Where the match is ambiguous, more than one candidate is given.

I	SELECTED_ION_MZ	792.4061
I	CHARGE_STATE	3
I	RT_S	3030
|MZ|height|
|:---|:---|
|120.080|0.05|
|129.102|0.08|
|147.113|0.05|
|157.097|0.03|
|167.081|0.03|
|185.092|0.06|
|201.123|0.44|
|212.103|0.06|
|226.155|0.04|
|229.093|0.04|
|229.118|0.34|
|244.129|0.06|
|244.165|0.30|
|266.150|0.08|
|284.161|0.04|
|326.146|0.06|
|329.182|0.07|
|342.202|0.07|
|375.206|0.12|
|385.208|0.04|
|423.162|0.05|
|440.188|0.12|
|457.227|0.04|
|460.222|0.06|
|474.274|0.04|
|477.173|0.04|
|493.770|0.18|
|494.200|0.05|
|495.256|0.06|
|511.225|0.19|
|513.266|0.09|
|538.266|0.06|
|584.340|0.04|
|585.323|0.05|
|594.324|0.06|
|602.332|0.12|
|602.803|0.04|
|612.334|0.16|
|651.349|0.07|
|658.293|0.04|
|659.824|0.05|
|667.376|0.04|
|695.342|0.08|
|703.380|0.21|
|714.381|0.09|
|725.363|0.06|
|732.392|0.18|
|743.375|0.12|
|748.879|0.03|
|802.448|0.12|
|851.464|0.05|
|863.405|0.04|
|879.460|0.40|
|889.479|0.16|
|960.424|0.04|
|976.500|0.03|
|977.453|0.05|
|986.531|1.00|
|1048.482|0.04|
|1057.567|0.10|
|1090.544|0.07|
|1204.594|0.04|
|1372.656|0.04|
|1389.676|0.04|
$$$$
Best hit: DLIDKFFPNNNAPSVTGAVMPK
P(correct): 99%
Mods: none
Theoretical neutral mass: 2374.1991 Da
Error: -1.1 ppm
Share of listed intensity explained: 82%
Backbone bonds with an ion: 17 of 21
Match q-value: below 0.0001
Neutral mass: 2374.196 Da
Order not shown by the fragments: D1-L2, P8-N10, G17-A18
Labelled peaks: 120.080 = immonium F, 129.102 = y1-18, 147.113 = y1, 157.097 = internal PS-28, 167.081 = internal PS-18, 185.092 = internal PS, 201.123 = a2, 212.103 = internal PN, 226.155 = y2-18, 229.093 = internal NN, 229.118 = b2, 244.129 = internal DK, 244.165 = y2, 284.161 = b5-18^2+, 326.146 = internal PNN, 329.182 = internal VTGA, 342.202 = b3, 375.206 = y3, 385.208 = internal PSVT, 440.188 = internal PNNN, 457.227 = b4, 474.274 = y4, 493.770 = y10^2+, 511.225 = internal PNNNA, 513.266 = internal PSVTGA, 538.266 = internal DKFF, 585.323 = b5, 602.332 = y6, 602.803 = b10^2+, 659.824 = b11^2+, 695.342 = b12^2+, 703.380 = y7, 714.381 = b6-18, 732.392 = b6, 748.879 = y15^2+, 802.448 = y8, 851.464 = a7, 879.460 = b7, 889.479 = y9, 986.531 = y10, 1057.567 = y11, 1204.594 = b10, 1372.656 = b12-17, 1389.676 = b12

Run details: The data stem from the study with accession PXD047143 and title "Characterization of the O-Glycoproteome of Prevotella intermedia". Sampled organism(s): Prevotella intermedia ATCC 25611 = DSM 20706. Recorded for this sample: strain: ATCC 25611. Proteolysis was carried out with trypsin. The instrument used was Orbitrap Fusion Lumos.